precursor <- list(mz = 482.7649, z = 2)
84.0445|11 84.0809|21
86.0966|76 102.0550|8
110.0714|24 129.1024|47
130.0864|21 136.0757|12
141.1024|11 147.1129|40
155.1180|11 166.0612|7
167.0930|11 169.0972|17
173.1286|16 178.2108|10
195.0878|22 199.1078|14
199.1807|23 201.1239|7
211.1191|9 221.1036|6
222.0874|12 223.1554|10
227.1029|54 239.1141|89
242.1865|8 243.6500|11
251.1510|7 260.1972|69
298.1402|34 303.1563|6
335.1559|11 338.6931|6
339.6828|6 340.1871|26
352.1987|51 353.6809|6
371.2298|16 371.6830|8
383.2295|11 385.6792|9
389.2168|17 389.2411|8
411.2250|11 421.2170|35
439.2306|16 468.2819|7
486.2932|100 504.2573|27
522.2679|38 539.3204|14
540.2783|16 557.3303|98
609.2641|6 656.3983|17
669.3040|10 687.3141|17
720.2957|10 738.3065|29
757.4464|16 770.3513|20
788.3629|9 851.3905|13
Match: PELYW(+15.99)IK, probability 0.90
Formula: C48H69N9O12 | Share of listed intensity explained: 30% | Observed mass: 963.515 Da
Fragment annotation:
  84.0445 imm(E-H2O)
  84.0809 imm(K-NH3)
  86.0966 imm(L/I)
  102.0550 imm(E)
  129.1024 y1-H2O
  130.0864 y1-NH3
  136.0757 imm(Y)
  147.1129 y1
  199.1078 a2
  227.1029 b2
  242.1865 y2-H2O
  260.1972 y2
  340.1871 b3
  687.3141 b5-H2O

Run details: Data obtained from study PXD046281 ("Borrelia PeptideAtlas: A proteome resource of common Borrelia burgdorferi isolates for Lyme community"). The sample originates from Borreliella burgdorferi. Conditions of this sample: run type: fraction series; strain: B31-5A4; extract: total proteome, high pH reversed-phase fractionation; fraction: fraction 3.